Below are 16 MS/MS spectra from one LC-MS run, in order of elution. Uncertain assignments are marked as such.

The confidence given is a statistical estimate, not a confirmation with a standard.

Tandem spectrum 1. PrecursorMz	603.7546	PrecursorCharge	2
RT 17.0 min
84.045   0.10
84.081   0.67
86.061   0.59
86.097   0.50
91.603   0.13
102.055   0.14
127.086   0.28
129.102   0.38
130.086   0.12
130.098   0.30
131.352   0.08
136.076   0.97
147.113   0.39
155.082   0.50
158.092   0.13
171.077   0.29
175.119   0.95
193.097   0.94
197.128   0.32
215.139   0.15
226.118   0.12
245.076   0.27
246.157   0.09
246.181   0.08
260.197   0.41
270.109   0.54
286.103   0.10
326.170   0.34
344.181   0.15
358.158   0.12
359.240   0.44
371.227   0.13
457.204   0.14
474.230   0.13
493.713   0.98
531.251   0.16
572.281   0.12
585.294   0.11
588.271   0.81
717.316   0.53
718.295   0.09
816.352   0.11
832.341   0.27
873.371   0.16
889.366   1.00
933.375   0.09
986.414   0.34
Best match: GYPGDEGGP(ox)GER
Assignment confidence: 70%
Observed mass: 1205.495 Da
Marked peaks:
y1: 175.119
y4: 474.230
y5: 531.251
y6: 588.271
y7: 717.316
y8: 832.341
y9: 889.366
y10: 986.414
y10^2: 493.713
y1-17: 158.092
y4-17: 457.204
a2: 193.097
int(PG-28): 127.086
int(PG): 155.082
int(GP(ox)): 171.077
int(DE): 245.076
int(PGD): 270.109
imm E-18: 84.045
imm E: 102.055
imm Y: 136.076

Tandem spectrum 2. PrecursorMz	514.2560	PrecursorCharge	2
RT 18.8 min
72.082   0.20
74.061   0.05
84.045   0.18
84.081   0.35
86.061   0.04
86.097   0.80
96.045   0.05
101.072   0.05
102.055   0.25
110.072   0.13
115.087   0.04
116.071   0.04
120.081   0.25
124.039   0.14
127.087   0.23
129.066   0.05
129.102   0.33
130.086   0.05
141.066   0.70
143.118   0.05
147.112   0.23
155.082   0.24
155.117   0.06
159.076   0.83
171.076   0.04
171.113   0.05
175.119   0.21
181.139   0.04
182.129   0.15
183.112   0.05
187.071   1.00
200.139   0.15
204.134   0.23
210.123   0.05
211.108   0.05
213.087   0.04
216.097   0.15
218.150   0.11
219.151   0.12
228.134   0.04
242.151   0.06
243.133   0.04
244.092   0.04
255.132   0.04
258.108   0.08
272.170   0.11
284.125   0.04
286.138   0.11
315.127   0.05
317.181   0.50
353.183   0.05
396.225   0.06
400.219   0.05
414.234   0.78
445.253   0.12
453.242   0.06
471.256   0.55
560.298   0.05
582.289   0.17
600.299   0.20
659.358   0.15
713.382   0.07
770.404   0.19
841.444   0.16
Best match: GEAGLEGPP(ox)GK
Assignment confidence: 75%
Observed mass: 1026.497 Da
Marked peaks:
y1: 147.112
y2: 204.134
y3: 317.181
y4: 414.234
y5: 471.256
y6: 600.299
y7: 713.382
y8: 770.404
y9: 841.444
b2: 187.071
b3: 258.108
b4: 315.127
y1-18: 129.102
y1-17: 130.086
y4-18: 396.225
y6-18: 582.289
a2: 159.076
int(AG-28): 101.072
int(GP-28): 127.087
int(AG): 129.066
int(GL-28): 143.118
int(GP): 155.082
int(P(ox)G): 171.076
int(GL): 171.113
int(PP(ox)-28): 183.112
int(PP(ox)): 211.108
int(AGL): 242.151
int(LE): 243.133
int(EGP): 284.125
imm E-18: 84.045
imm K-17: 84.081
imm L/I: 86.097
imm E: 102.055

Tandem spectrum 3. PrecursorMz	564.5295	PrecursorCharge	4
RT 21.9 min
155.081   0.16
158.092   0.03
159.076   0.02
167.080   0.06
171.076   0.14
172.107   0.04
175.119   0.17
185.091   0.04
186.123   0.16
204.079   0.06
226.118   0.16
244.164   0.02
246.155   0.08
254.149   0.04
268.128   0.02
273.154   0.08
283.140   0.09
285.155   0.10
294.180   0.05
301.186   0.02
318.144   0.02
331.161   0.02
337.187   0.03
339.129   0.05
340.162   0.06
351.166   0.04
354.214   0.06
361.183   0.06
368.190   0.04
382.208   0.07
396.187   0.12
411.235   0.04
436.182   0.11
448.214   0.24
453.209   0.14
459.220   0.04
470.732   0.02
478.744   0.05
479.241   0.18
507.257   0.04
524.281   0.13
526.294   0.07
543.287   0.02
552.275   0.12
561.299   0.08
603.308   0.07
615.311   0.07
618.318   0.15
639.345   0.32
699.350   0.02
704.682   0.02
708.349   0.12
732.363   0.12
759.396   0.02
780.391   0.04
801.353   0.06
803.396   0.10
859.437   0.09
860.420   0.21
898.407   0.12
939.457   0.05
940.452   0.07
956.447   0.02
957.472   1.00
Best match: GSP(ox)GP(ox)QGVKGESGKPGANGLSGER
Assignment confidence: 40%
Observed mass: 2254.089 Da
Marked peaks:
y1: 175.119
y3: 361.183
y4: 448.214
y5: 561.299
y6: 618.318
y7: 732.363
y8: 803.396
y9: 860.420
y10: 957.472
y10^2: 479.241
y11^2: 543.287
y13^2: 615.311
y15^2: 708.349
b20^3: 603.308
y1-17: 158.092
y10-18: 939.457
y10-17: 940.452
y10-17^2: 470.732
int(PG): 155.081
int(P(ox)G): 171.076
int(KG): 186.123
int(PGA): 226.118
int(SGK): 273.154
int(QGV): 285.155
int(PGAN): 340.162
int(KPGA): 354.214
int(P(ox)QGVK): 526.294

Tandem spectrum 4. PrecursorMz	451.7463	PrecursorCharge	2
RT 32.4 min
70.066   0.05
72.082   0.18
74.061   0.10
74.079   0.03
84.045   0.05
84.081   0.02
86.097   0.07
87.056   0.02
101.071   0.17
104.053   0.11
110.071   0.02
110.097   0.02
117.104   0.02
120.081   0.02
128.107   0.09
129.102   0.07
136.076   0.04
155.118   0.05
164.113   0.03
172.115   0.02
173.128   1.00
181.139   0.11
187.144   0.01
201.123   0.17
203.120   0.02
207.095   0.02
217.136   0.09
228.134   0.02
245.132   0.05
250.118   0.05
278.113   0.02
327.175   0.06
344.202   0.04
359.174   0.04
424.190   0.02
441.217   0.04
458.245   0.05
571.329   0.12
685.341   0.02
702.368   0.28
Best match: TIC(cam)IAYR(+6)
Assignment confidence: 25%
Observed mass: 901.478 Da
Marked peaks:
y1: 181.139
y2: 344.202
y1-17: 164.113
y2-17: 327.175
a1: 74.061
a2: 187.144
imm L/I: 86.097
imm Y: 136.076

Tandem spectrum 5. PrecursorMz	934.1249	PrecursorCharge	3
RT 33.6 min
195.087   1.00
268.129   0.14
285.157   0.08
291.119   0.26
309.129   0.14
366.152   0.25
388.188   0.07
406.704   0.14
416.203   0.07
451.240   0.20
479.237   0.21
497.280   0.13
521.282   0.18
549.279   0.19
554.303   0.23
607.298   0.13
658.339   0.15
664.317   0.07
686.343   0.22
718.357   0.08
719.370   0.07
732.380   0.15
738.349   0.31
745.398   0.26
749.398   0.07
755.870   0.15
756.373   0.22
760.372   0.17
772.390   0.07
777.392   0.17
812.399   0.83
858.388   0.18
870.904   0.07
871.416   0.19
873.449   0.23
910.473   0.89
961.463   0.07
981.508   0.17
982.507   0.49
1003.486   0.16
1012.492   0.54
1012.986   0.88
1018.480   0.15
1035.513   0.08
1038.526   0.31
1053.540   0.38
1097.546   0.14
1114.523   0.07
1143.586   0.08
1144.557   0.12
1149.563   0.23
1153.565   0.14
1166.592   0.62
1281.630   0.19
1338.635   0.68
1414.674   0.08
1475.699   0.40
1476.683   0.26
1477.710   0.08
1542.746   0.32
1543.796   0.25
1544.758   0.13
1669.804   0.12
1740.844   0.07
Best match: GHNGLQGLP(ox)GIAGHHGDQGAP(ox)GSVGPAGPR
Assignment confidence: 70%
Observed mass: 2799.353 Da
Marked peaks:
y5: 497.280
y6: 554.303
y10: 910.473
y11: 981.508
y12: 1038.526
y13: 1166.592
y14: 1281.630
y15: 1338.635
y16: 1475.699
y16^2: 738.349
y18: 1669.804
y19: 1740.844
y19^2: 870.904
y22^2: 1012.492
y24^2: 1097.546
b2: 195.087
b3: 309.129
b4: 366.152
b5: 479.237
b6: 607.298
b7: 664.317
b8: 777.392
b16^2: 760.372
y13-17: 1149.563
y22-18^2: 1003.486
b3-18: 291.119
a5: 451.240
int(NGL): 285.157
int(P(ox)GIAGH): 549.279
y22^2 isotope: 1012.986

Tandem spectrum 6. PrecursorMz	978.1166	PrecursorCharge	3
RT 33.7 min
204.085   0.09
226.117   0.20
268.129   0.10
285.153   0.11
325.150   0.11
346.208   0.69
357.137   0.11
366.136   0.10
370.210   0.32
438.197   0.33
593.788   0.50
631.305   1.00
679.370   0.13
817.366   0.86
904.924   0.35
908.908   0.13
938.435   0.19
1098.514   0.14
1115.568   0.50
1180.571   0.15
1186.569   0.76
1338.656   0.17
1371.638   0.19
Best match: GEP(ox)GPP(ox)GPAGFAGPPGADGQP(ox)GAKGEP(ox)GDAGAK
Assignment confidence: 30%
Observed mass: 2931.328 Da
Marked peaks:
y4: 346.208
y7: 631.305
y9: 817.366
y13: 1186.569
y13^2: 593.788
y15: 1371.638
y20^2: 904.924
b4: 357.137
int(GPA): 226.117
int(P(ox)GP): 268.129
int(GPP(ox)G): 325.150
int(P(ox)GAK): 370.210
int(P(ox)GPP(ox)G): 438.197

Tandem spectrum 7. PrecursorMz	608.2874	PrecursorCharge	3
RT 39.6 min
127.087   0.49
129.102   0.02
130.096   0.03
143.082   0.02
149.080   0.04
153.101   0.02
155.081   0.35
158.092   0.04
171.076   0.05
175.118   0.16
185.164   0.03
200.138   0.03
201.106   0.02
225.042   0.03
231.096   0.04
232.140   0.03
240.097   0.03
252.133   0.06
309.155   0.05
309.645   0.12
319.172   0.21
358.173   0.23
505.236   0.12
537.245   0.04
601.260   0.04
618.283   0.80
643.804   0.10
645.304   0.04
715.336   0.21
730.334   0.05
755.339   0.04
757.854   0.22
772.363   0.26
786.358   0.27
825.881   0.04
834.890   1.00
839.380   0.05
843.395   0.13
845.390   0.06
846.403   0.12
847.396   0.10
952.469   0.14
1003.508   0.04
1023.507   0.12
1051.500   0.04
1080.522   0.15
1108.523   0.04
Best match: GPPGPMGPPGLAGPP(ox)GESGR + a sodium ion in place of a proton (+21.982 Da) (site open)
Assignment confidence: 25%
Lower-ranked matches: GPPGPMGPP(ox)GLAGPPGESGR, carrying a sodium ion in place of a proton (+21.982 Da) at an undetermined site (5%)
Too few site-determining ions to place the modification firmly.
Observed mass: 1821.840 Da
Marked peaks under the best match:
y1: 175.118
y2: 232.140
y3: 319.172
y14^2: 643.804
y16^2: 757.854
y17^2: 786.358
y18^2: 834.890
b2: 155.081
b3: 252.133
b4: 309.155
b6: 537.245
b10: 845.390
y1-17: 158.092
y18-18^2: 825.881
a2: 127.087
int(P(ox)G-28): 143.082
int(P(ox)G): 171.076

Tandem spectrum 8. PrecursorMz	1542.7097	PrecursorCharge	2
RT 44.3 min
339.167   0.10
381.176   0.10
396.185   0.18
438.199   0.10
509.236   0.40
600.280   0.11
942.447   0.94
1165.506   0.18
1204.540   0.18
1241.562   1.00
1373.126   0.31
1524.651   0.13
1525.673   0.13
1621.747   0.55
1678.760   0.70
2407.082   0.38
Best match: GLP(ox)GPP(ox)GAP(ox)GPQGFQGPPGEP(ox)GEPGASGPM(ox)GPR
Assignment confidence: 20%
Lower-ranked matches: GLP(ox)GP(ox)P(ox)GAPGPQGFQGPPGEP(ox)GEP(ox)GASGPMGPR (10%)
Too few site-determining ions to place the modification firmly.
Observed mass: 3083.405 Da
Marked peaks under the best match:
y10: 942.447
y13: 1241.562
y16: 1524.651
y17: 1621.747
y18: 1678.760
int(PP(ox)GA): 339.167
int(P(ox)GPP(ox)): 381.176
int(P(ox)GPP(ox)G): 438.199
int(P(ox)GPP(ox)GA): 509.236
int(P(ox)GPQGF): 600.280

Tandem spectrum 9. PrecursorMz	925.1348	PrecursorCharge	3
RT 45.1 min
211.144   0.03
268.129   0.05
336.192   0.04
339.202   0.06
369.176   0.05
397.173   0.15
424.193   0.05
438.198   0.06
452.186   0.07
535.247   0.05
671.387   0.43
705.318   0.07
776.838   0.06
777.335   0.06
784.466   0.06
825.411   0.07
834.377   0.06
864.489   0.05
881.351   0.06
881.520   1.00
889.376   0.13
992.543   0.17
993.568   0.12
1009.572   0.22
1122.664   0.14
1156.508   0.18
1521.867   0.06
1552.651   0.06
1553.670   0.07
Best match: GEAGHP(ox)GP(ox)PGP(ox)PGPP(ox)GEVIQPLPIQASR
Assignment confidence: 10%
Lower-ranked matches: GEAGHP(ox)GPP(ox)GP(ox)PGP(ox)PGEVIQPLPIQASR (10%); GEAGHP(ox)GP(ox)PGPP(ox)GP(ox)PGEVIQPLPIQASR (10%)
Too few site-determining ions to place the modification firmly.
Observed mass: 2772.383 Da
Marked peaks under the best match:
y6: 671.387
y6^2: 336.192
y7: 784.466
y8: 881.520
y9: 1009.572
y10: 1122.664
b5: 452.186
b10: 889.376
b13: 1156.508
b17: 1552.651
b17^2: 776.838
y8-17: 864.489
y9-17: 992.543
a5: 424.193
int(PL): 211.144
int(GP(ox)P): 268.129
int(IQP): 339.202
int(PP(ox)GE): 397.173
int(P(ox)GP(ox)PG): 438.198
int(P(ox)PGP(ox)PG): 535.247
b17^2 isotope: 777.335

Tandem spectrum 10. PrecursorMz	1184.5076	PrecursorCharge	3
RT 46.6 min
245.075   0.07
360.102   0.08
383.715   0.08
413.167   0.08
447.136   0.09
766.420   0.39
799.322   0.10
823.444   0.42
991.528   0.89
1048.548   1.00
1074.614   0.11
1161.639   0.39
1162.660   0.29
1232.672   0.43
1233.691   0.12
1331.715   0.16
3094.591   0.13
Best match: DDESC(cam)PDLPHSC(cam)SC(cam)SETNEVALGPAGPP(ox)GGPGLR
Assignment confidence: 20%
Lower-ranked matches: DDESC(cam)PDLPHSC(cam)SC(cam)SETNEVALGPAGPPGGP(ox)GLR (20%)
Too few site-determining ions to place the modification firmly.
Observed mass: 3550.501 Da
Marked peaks under the best match:
y8: 766.420
y8^2: 383.715
y9: 823.444
y11: 991.528
y12: 1048.548
y13: 1161.639
y14: 1232.672
b3: 360.102
b4: 447.136
int(DE): 245.075

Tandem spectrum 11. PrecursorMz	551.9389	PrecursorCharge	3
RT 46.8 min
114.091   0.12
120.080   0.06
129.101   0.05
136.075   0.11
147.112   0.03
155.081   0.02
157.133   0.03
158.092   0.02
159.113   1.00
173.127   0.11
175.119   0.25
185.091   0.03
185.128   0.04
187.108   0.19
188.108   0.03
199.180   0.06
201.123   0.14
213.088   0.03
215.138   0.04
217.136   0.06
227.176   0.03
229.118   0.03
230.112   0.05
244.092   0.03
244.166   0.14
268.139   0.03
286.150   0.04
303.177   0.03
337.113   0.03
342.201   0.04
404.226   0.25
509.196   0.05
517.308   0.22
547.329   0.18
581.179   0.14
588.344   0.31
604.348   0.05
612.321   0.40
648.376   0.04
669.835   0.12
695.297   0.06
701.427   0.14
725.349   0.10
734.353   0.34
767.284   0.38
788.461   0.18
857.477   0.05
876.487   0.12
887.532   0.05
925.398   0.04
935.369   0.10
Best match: SVEDAQDVSLALTQR with a sodium ion in place of a proton (+21.982 Da); the site is not settled
Assignment confidence: 90%
Observed mass: 1652.795 Da
Marked peaks:
y1: 175.119
y2: 303.177
y3: 404.226
y4: 517.308
y5: 588.344
y6: 701.427
y7: 788.461
y8: 887.532
y11^2: 612.321
y12^2: 669.835
y13^2: 734.353
b2: 187.108
b7: 767.284
y1-17: 158.092
y2-17: 286.150
y13-18^2: 725.349
b9-18: 935.369
a2: 159.113
int(LA-28): 157.133
int(SL-28): 173.127
int(LA): 185.128
int(SL): 201.123
int(LT): 215.138
int(VE): 229.118
int(TQ): 230.112
int(AQD(na)): 337.113

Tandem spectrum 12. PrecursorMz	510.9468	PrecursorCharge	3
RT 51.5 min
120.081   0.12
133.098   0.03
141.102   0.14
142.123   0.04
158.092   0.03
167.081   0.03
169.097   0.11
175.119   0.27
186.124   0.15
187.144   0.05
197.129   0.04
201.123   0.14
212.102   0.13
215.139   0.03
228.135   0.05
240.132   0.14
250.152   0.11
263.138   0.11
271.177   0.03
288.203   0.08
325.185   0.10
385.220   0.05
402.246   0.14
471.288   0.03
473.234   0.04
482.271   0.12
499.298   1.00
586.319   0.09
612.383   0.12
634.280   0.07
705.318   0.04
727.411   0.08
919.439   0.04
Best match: LTAK(cam)DFADIPNLR
Assignment confidence: 65%
Observed mass: 1529.819 Da
Marked peaks:
y1: 175.119
y2: 288.203
y3: 402.246
y4: 499.298
y4^2: 250.152
y5: 612.383
y6: 727.411
b2: 215.139
b4: 471.288
b5: 586.319
y1-17: 158.092
y2-17: 271.177
y3-17: 385.220
y4-17: 482.271
b2-18: 197.129
a2: 187.144
int(PN): 212.102
int(NL): 228.135
int(IPN): 325.185
int(TAK(cam)D): 473.234
imm F: 120.081

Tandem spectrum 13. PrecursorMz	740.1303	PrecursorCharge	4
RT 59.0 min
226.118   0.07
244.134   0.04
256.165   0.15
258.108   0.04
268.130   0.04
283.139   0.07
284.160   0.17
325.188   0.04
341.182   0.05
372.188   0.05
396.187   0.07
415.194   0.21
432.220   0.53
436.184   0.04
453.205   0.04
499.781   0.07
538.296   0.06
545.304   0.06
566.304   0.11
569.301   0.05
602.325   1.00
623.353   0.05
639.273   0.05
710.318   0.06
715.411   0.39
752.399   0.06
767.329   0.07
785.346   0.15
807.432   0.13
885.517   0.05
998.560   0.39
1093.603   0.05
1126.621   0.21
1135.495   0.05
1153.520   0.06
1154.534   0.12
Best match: GPSGEAGTAGPP(ox)GTP(ox)GPQGLLGAP(ox)GILGLP(ox)GSR
Assignment confidence: 35%
Observed mass: 2956.492 Da
Marked peaks:
y4: 432.220
y5: 545.304
y6: 602.325
y7: 715.411
y9: 885.517
y10: 998.560
y10^2: 499.781
y12: 1126.621
b10: 785.346
b14: 1153.520
y4-17: 415.194
b8-18: 639.273
b9-18: 710.318
b10-18: 767.329
b14-18: 1135.495
int(PQ): 226.118
int(GEA): 258.108
int(GPP(ox)): 268.130
int(GPQ): 283.139
int(P(ox)GI): 284.160
int(GLP(ox)G): 341.182
int(P(ox)GPQ): 396.187

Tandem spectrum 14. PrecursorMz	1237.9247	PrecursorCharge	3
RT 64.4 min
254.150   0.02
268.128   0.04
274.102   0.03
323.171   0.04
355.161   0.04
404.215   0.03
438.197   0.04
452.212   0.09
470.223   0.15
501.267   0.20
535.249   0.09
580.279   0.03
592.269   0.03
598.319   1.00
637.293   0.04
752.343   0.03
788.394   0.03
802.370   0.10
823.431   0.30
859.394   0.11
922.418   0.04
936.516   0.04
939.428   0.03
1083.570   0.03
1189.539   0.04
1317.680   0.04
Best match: TGDAGPVGPP(ox)GPP(ox)GP(ox)P(ox)GPPGPPSAGFDFSFLPQPPQEK
Assignment confidence: 15%
Lower-ranked matches: TGDAGPVGPP(ox)GP(ox)PGPP(ox)GPP(ox)GPPSAGFDFSFLPQPPQEK (15%)
Too few site-determining ions to place the modification firmly.
Observed mass: 3710.752 Da
Marked peaks under the best match:
y3: 404.215
y4: 501.267
y5: 598.319
y7: 823.431
y8: 936.516
y9: 1083.570
y11: 1317.680
b3: 274.102
b9: 752.343
b11: 922.418
b14: 1189.539
b7-18: 580.279
b8-18: 637.293
int(GPV): 254.150
int(GPP(ox)): 268.128
int(PQP): 323.171
int(PQE): 355.161
int(P(ox)GPP(ox)G): 438.197
int(PPQE): 452.212
int(PP(ox)GPP(ox)G): 535.249

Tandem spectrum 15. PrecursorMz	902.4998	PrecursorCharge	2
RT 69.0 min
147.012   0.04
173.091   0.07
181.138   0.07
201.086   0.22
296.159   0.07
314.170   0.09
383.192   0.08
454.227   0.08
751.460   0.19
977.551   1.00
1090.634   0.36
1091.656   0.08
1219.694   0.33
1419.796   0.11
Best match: AEAGRVELELSMTKLR selected as M+1
Assignment confidence: 50%
Observed mass: 1802.985 Da (M+1 peak)
Marked peaks:
y8: 977.551
y9: 1090.634
y10: 1219.694
b2: 201.086
a2: 173.091

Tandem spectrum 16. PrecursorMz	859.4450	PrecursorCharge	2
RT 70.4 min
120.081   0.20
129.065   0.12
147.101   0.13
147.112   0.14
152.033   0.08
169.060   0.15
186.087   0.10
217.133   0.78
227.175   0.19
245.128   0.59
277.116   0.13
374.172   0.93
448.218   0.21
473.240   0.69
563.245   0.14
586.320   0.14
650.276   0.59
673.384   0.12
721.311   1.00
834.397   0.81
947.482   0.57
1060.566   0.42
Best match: GQPFEVLIIASDD(-h2o)GFK
Assignment confidence: 80%
Lower-ranked matches: GQPFEVLIIASD(-h2o)DGFK (5%)
Too few site-determining ions to place the modification firmly.
Observed mass: 1716.875 Da
Marked peaks under the best match:
y1: 147.112
y4: 448.218
y5: 563.245
y6: 650.276
y7: 721.311
y8: 834.397
y9: 947.482
y10: 1060.566
b2: 186.087
b2-17: 169.060
int(PF-28): 217.133
int(LI): 227.175
int(PF): 245.128
int(FE): 277.116
int(PFE): 374.172
int(PFEV): 473.240
int(PFEVL): 586.320
imm F: 120.081

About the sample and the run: This sample is of Homo sapiens origin. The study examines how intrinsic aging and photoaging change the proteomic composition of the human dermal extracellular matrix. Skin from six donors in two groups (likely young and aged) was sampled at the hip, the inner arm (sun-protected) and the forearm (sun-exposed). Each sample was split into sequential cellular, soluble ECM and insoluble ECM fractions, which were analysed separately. Recorded for this sample: material: skin, hip. Digested with trypsin. Instrument = LTQ Orbitrap Velos.